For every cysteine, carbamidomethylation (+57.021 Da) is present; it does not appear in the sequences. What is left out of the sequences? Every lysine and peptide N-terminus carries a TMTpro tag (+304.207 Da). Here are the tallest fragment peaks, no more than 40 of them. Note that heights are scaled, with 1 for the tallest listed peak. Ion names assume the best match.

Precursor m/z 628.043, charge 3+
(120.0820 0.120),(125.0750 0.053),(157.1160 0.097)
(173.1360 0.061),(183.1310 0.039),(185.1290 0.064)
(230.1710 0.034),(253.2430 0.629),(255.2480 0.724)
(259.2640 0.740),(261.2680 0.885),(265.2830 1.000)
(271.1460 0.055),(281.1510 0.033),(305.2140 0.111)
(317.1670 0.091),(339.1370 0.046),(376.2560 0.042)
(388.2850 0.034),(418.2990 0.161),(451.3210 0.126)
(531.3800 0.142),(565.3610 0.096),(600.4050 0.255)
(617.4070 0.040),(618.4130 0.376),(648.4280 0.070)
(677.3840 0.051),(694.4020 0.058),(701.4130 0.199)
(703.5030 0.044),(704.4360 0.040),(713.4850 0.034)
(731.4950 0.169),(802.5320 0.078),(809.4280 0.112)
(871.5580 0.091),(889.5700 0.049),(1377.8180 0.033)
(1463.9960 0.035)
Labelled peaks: 451.3210 = y1 +K | 565.3610 = y2 +N | 694.4020 = y3 +E | 809.4280 = y4 +D | 418.2990 = b1 +L | 531.3800 = b2 +I | 618.4130 = b3 +S | 731.4950 = b4 +L | 802.5320 = b5 +A | 889.5700 = b6 +S | 600.4050 = b3-H2O | 713.4850 = b4-H2O | 871.5580 = b6-H2O | 703.5030 = a4 | 305.2140 = tag ion
Suggested sequence: LISLASALDENK (very high, 99%)
Molecular formula: C71[13C]14H146N16[15N]4O26 | Bond coverage: 10 of 11 | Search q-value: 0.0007

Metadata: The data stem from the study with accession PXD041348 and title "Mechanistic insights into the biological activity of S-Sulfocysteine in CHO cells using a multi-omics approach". Organism(s): Cricetulus griseus. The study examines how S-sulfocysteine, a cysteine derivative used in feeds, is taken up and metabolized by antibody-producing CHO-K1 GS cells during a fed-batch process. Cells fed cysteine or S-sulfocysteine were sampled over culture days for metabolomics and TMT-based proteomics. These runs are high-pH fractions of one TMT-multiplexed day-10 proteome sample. Conditions of this sample: run type: fraction series; strain: CHO-K1 GS; material: cells; extract: tryptic peptides, high pH reversed-phase fraction; fraction: fraction 3. Peptides were produced with trypsin as the protease. Mass spectrometer used: timsTOF Pro.